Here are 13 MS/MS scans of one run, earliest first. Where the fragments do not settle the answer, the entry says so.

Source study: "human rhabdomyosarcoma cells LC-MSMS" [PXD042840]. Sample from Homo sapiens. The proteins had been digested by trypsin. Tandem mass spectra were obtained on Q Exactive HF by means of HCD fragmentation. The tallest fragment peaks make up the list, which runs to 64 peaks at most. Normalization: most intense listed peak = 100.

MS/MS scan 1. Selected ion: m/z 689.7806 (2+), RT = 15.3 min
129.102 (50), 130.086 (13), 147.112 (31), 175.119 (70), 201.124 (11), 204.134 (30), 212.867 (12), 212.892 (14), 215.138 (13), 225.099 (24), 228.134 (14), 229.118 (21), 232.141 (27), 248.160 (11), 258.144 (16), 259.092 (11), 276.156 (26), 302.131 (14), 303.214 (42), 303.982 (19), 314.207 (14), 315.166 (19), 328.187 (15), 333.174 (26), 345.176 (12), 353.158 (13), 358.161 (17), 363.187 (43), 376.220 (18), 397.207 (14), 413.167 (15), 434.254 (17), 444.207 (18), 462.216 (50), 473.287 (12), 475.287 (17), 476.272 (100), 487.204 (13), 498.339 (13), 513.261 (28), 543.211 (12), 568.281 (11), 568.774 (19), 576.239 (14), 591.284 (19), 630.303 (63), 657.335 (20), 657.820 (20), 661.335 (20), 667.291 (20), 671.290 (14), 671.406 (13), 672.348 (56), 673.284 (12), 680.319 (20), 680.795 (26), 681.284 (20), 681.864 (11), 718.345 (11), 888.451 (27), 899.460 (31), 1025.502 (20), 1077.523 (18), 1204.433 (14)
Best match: no reliable match

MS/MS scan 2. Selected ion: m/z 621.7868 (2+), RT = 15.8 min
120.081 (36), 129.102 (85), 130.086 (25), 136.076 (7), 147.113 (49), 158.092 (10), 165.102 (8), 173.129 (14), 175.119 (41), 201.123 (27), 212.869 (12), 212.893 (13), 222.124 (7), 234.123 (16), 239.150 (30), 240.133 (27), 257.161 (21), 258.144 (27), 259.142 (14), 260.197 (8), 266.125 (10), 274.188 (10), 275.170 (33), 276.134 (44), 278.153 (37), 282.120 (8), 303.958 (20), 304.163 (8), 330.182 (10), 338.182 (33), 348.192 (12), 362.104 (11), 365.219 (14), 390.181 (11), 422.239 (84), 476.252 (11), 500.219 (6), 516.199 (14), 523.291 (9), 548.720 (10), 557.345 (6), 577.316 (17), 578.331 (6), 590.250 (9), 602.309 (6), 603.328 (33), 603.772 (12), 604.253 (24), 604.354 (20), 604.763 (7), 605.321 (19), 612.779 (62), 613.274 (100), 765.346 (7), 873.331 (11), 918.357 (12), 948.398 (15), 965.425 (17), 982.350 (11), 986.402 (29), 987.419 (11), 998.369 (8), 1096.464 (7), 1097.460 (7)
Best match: QKLEEDAEMK and a sodium ion in place of a proton (+21.982 Da), position not fixed by the fragments [fairly confident]
Source protein: Lupus La protein (SSB, P05455)
Marked peaks: y(1) = 147.113 | y(2) = 278.153 | y(7) = 873.331 | y(8) = 986.402 | b(2) = 257.161 | b(6) = 765.346 | b(8) = 965.425 | b(9) = 1096.464 | y(1)-H2O = 129.102 | y(1)-NH3 = 130.086 | y(9)-NH3 = 1097.460 | b(2)-H2O = 239.150 | b(2)-NH3 = 240.133 | b(8)-NH3 = 948.398 | parent-H2O^2+ = 612.779 | parent-NH3^2+ = 613.274

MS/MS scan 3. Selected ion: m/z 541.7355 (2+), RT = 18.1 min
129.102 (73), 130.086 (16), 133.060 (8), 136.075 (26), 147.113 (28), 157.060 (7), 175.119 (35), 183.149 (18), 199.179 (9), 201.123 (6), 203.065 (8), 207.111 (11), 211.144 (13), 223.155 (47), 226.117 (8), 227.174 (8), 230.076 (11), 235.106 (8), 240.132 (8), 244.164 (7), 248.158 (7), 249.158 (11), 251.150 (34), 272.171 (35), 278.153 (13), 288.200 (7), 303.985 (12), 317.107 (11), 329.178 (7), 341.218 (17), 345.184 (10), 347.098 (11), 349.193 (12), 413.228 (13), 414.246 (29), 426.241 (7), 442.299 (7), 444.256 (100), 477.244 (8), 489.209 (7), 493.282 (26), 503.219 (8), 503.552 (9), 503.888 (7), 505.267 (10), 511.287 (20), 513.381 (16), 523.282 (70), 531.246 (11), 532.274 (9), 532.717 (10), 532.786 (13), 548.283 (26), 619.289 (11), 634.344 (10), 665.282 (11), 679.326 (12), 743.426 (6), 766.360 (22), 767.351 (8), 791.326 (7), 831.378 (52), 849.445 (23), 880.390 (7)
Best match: SN[+0.9840]NSMAQAMK [confident]
Share of listed intensity explained: 22%
Source protein: Charged multivesicular body protein 2a (CHMP2A, O43633)
Marked peaks: y(1) = 147.113 | y(2) = 278.153 | y(3) = 349.193 | y(4) = 477.244 | y(5) = 548.283 | y(6) = 679.326 | y(7) = 766.360 | y(8) = 880.390 | b(2) = 203.065 | b(3) = 317.107 | y(1)-H2O = 129.102 | y(1)-NH3 = 130.086 | y(9)-H2O^2+ = 489.209

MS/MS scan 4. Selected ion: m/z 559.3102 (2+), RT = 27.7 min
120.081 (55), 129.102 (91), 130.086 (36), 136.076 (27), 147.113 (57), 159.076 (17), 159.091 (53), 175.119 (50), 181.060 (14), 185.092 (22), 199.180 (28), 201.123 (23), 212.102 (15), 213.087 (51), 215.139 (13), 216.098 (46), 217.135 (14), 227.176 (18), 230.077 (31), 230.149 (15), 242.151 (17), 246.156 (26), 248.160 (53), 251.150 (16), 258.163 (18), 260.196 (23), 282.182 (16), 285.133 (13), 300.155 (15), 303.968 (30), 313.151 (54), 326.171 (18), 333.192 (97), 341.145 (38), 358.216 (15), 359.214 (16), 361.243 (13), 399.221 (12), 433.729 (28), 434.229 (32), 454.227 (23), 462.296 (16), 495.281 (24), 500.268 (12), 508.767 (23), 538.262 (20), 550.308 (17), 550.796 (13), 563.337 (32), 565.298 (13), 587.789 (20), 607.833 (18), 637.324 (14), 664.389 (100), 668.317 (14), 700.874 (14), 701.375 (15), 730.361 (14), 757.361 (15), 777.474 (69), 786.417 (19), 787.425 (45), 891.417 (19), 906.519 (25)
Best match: GAT[-18.0106]EITTTITK [leaning] / GATE[-18.0106]ITTTITK [doubtful]
Source protein: Alpha-2-macroglobulin (A2M, Q7SIH1)
Marked peaks (first sequence): y(1) = 147.113 | y(2) = 248.160 | y(3) = 361.243 | y(4) = 462.296 | y(5) = 563.337 | y(6) = 664.389 | y(7) = 777.474 | y(8) = 906.519 | y(9)^2+ = 495.281 | b(3) = 212.102 | b(4) = 341.145 | b(5) = 454.227 | b(8) = 757.361 | y(1)-H2O = 129.102 | y(1)-NH3 = 130.086 | y(2)-H2O = 230.149 | a(4) = 313.151 | parent-H2O^2+ = 550.308 | parent-NH3^2+ = 550.796 | int T[-18.0106]EI = 326.171

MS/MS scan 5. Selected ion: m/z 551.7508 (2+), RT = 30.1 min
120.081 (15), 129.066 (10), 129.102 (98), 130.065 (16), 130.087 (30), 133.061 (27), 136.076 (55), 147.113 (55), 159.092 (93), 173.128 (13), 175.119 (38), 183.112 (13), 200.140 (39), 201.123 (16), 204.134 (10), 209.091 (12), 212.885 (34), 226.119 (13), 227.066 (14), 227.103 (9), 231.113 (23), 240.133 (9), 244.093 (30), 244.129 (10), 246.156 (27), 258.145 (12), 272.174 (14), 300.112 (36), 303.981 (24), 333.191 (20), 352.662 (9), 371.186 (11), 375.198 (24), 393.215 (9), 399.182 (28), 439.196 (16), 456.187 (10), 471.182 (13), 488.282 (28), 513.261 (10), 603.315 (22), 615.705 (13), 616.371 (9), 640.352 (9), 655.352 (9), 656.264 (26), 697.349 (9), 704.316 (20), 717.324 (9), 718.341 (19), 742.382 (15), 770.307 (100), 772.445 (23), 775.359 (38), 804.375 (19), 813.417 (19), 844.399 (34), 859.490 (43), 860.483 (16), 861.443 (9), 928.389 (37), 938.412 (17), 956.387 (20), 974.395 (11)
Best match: C[+39.9949]RVPC[+57.0215]NWK [leaning]
Marked peaks: y(1) = 147.113 | y(2) = 333.191 | y(5) = 704.316 | y(5)^2+ = 352.662 | b(2) = 300.112 | b(3) = 399.182 | b(5) = 656.264 | b(6) = 770.307 | b(7) = 956.387 | y(1)-H2O = 129.102 | y(1)-NH3 = 130.087 | a(3) = 371.186 | a(7) = 928.389 | int RVPC[+57.0215] = 513.261 | imm W = 159.092

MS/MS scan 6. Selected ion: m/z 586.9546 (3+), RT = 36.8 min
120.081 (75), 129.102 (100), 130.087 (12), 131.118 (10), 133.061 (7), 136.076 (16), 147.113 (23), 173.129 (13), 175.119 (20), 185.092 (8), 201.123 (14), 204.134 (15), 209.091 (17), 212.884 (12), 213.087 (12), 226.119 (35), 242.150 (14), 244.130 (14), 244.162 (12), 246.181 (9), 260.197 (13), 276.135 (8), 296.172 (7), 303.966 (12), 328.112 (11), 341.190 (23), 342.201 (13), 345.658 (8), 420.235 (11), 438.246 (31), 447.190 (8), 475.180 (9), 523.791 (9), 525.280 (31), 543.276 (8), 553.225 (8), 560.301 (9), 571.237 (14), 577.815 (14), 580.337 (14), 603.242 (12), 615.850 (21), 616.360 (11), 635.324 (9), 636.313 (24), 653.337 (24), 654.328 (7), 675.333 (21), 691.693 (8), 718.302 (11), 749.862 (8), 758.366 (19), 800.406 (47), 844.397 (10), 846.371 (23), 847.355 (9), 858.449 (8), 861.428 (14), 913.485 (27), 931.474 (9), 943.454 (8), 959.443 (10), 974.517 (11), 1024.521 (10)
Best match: DKPDN[+0.9840]FQLFQSPHGK [confident]
Share of listed intensity explained: 64%
Source protein: Serotransferrin (TF, Q29443)
Marked peaks: y(1) = 147.113 | y(2) = 204.134 | y(3) = 341.190 | y(4) = 438.246 | y(5) = 525.280 | y(6) = 653.337 | y(7) = 800.406 | y(8) = 913.485 | y(13)^2+ = 758.366 | b(2) = 244.130 | b(5) = 571.237 | b(6) = 718.302 | b(7) = 846.371 | b(8) = 959.443 | y(1)-H2O = 129.102 | y(1)-NH3 = 130.087 | y(4)-H2O = 420.235 | y(6)-H2O = 635.324 | y(6)-NH3 = 636.313 | y(9)-NH3 = 1024.521 | y(13)-NH3^2+ = 749.862 | b(2)-H2O = 226.119 | b(5)-H2O = 553.225 | int SP = 185.092 | int PD = 213.087 | int QL = 242.150 | int FQ = 276.135 | int PDN[+0.9840] = 328.112 | int PDN[+0.9840]F = 475.180 | int PDN[+0.9840]FQ = 603.242 | imm F = 120.081

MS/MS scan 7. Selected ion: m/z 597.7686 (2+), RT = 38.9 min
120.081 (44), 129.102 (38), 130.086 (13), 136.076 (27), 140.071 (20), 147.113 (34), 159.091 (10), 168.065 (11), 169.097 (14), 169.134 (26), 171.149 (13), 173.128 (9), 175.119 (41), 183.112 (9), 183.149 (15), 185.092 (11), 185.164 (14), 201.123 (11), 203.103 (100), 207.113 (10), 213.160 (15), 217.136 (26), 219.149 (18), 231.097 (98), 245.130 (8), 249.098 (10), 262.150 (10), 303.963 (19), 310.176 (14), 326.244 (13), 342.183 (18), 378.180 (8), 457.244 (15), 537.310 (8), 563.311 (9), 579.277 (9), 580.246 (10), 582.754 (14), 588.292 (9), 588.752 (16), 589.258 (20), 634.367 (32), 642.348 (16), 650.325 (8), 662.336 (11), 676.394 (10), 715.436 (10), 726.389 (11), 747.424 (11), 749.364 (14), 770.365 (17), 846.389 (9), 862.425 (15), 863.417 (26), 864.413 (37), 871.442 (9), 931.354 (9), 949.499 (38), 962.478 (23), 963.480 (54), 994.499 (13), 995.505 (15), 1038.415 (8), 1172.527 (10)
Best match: unidentified

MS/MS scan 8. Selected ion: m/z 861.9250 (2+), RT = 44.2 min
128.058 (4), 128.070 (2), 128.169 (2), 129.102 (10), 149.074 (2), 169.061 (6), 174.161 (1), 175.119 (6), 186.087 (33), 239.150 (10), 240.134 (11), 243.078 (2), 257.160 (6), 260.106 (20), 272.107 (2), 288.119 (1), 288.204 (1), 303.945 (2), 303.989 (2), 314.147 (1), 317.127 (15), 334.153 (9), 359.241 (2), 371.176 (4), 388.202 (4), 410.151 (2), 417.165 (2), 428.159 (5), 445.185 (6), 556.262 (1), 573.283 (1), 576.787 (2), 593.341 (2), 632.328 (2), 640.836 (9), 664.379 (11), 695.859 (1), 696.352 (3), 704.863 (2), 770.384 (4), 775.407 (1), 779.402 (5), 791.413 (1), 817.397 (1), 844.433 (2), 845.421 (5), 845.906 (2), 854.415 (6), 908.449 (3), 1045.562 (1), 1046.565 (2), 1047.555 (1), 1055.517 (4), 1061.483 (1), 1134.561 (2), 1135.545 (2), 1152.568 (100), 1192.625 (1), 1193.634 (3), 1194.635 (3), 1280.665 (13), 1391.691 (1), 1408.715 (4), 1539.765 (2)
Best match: no reliable match

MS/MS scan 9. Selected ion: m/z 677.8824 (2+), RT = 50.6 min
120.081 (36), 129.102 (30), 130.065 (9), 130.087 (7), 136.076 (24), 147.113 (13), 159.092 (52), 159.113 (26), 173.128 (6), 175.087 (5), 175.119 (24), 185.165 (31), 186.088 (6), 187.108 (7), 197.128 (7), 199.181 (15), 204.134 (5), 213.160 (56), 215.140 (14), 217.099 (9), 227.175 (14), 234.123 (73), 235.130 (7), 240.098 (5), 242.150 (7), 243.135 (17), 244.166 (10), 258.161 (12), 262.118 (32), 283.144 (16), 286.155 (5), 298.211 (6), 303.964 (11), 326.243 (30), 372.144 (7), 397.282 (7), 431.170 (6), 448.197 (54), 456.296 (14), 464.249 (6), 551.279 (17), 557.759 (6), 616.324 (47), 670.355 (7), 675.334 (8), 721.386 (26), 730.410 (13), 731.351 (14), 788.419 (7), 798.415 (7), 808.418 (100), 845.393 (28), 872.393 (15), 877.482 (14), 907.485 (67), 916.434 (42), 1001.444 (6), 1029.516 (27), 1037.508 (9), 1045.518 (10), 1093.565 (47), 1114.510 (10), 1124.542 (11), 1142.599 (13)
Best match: LVILANN[+0.9840]C[+57.0215]PALR [confident]
Share of listed intensity explained: 27%
Source protein: Large ribosomal subunit protein eL30 (RPL30, P62888)
Marked peaks: y(1) = 175.119 | y(4) = 456.296 | y(5) = 616.324 | y(6) = 731.351 | y(7) = 845.393 | y(8) = 916.434 | y(9) = 1029.516 | y(10) = 1142.599 | b(2) = 213.160 | b(3) = 326.243 | a(2) = 185.165 | int ILA = 298.211 | int VILA = 397.282

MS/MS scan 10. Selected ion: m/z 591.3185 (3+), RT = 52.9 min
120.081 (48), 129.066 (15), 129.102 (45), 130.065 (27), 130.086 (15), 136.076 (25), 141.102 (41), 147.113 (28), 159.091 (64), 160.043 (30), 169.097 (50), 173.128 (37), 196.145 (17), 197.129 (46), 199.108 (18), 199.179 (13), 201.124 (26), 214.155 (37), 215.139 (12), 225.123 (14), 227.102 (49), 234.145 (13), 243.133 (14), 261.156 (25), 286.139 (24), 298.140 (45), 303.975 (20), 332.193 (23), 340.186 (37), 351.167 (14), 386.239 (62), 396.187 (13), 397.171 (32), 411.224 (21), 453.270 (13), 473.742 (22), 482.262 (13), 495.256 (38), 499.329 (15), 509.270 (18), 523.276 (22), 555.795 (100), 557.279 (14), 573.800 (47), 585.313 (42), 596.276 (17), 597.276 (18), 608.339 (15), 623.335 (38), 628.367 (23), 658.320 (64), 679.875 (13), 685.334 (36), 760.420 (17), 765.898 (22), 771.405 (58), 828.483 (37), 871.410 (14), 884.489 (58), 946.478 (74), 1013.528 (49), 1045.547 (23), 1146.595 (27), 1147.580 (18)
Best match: QIGDIVTVGEC[+57.0215]RPLSK [confident]
Share of listed intensity explained: 31%
Source protein: Small ribosomal subunit protein uS17 (RPS11, P62280)
Marked peaks: y(1) = 147.113 | y(2) = 234.145 | y(6) = 760.420 | y(8) = 946.478 | y(8)^2+ = 473.742 | y(9) = 1045.547 | y(9)^2+ = 523.276 | y(10) = 1146.595 | y(10)^2+ = 573.800 | y(11)^2+ = 623.335 | y(12)^2+ = 679.875 | y(14)^2+ = 765.898 | y(1)-H2O = 129.102 | y(1)-NH3 = 130.086 | b(2)-NH3 = 225.123 | b(4)-H2O = 396.187 | b(4)-NH3 = 397.171 | b(5)-H2O = 509.270 | b(6)-H2O = 608.339 | a(2) = 214.155 | parent-H2O^3+ = 585.313 | int IGD = 286.139

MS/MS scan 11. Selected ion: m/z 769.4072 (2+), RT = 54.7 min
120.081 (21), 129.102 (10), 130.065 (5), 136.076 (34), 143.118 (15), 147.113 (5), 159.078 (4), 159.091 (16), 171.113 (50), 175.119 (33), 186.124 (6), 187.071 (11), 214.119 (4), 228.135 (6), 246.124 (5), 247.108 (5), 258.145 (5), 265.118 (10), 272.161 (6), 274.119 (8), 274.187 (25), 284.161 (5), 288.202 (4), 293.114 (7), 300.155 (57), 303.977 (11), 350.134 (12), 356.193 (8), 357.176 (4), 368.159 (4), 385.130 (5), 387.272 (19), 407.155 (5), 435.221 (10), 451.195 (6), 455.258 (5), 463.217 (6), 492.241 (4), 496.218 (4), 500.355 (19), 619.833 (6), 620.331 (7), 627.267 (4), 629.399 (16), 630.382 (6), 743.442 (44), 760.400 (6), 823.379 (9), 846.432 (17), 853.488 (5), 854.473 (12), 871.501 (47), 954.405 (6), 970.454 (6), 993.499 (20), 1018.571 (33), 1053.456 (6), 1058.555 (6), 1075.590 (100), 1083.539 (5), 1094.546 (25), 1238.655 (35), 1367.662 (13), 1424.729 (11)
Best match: LNQVIFPVSYN[+0.9840]DK [tentative]
Marked peaks: y(1) = 147.113 | y(5) = 627.267 | y(7) = 823.379 | y(8) = 970.454 | y(9) = 1083.539 | b(2) = 228.135 | b(3) = 356.193 | b(4) = 455.258 | y(1)-H2O = 129.102 | parent-H2O^2+ = 760.400 | imm F = 120.081 | imm Y = 136.076

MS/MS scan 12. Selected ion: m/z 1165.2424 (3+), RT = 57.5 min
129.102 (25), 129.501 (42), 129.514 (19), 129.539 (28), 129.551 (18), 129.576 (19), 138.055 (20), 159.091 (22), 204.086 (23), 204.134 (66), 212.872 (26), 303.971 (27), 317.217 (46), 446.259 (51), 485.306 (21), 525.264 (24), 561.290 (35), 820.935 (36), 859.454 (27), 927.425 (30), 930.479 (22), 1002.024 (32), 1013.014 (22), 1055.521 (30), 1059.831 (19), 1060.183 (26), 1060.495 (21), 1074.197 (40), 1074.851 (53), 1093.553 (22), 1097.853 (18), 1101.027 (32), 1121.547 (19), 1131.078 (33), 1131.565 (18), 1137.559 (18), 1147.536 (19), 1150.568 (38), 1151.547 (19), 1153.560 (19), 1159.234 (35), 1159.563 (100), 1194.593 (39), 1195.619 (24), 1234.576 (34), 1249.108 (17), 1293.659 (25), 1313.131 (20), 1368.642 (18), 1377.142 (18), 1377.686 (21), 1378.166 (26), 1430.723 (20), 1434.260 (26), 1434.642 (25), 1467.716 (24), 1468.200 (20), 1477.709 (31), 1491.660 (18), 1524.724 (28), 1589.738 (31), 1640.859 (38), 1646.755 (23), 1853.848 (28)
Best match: WSGPLSLQEVDEQPQHPLHVTYAGAAVDELGK, carrying a sodium ion in place of a proton (+21.982 Da) at an undetermined site [tentative]
Marked peaks: y(2) = 204.134 | y(3) = 317.217 | y(4) = 446.259 | y(5) = 561.290 | y(9) = 859.454 | y(10) = 930.479 | y(11) = 1093.553 | y(12) = 1194.593 | y(13) = 1293.659 | y(14) = 1430.723 | y(16) = 1640.859 | y(16)^2+ = 820.935 | y(19)^2+ = 1002.024 | y(24)^2+ = 1313.131 | y(25)^2+ = 1377.142 | y(30)^3+ = 1074.197 | b(11) = 1234.576 | b(13) = 1491.660 | b(16) = 1853.848 | b(16)^2+ = 927.425 | b(19)^2+ = 1101.027 | b(20)^2+ = 1150.568 | b(28)^2+ = 1524.724 | y(1)-H2O = 129.102 | y(21)-H2O^2+ = 1121.547 | y(25)-NH3^2+ = 1368.642 | y(27)-H2O^2+ = 1468.200 | parent-H2O^3+ = 1159.234 | parent-NH3^3+ = 1159.563 | imm W = 159.091

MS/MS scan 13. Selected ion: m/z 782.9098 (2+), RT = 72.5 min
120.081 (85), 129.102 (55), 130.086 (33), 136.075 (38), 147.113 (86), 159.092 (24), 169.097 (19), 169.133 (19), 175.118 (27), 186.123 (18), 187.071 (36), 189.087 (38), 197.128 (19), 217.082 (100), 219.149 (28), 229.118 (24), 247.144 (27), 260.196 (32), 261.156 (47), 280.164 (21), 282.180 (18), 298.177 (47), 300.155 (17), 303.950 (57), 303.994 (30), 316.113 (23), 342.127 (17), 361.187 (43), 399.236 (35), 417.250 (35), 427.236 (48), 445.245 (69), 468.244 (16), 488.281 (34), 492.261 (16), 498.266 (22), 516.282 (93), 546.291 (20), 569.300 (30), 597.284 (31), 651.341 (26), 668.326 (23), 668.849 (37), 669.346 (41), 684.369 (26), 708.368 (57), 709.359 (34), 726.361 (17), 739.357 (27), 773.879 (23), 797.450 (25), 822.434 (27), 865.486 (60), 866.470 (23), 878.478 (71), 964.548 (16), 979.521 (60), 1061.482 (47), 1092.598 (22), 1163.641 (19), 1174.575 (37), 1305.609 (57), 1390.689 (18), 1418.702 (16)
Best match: LDEGWVPLEIMIK + a sodium ion in place of a proton (+21.982 Da) (site open) [fairly confident]
Source protein: Lupus La protein (SSB, P05455)
Marked peaks: y(1) = 147.113 | y(2) = 260.196 | y(7) = 865.486 | y(8) = 964.548 | y(11)^2+ = 668.849 | y(12)^2+ = 726.361 | b(2) = 229.118 | b(9) = 1061.482 | b(10) = 1174.575 | b(11) = 1305.609 | b(12) = 1418.702 | y(1)-H2O = 129.102 | y(1)-NH3 = 130.086 | imm W = 159.092 | y(11)^2+ iso1 = 669.346